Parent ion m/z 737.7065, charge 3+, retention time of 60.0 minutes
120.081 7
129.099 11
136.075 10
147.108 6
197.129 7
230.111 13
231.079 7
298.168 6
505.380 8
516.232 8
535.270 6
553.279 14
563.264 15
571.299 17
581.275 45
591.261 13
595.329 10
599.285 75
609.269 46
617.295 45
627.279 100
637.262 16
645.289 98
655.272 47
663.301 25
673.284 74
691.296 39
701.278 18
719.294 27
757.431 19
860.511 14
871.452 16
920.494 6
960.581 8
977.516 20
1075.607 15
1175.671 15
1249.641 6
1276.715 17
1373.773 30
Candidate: DDTLALIGYGSQGYGQGLNLR (prob. 0.90)
Molecular formula: C96H151N27O33; Mass error: +0.4 ppm; Bond coverage: 4 of 20; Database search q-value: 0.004; Order not shown by the fragments: D1-A5, L6-Q12, G15-R21
Assigned peaks: 757.431 is y7; 920.494 is y8; 977.516 is y9; 516.232 is b5; 136.075 is Imm-Y

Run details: Proteins were subjected to digestion with trypsin.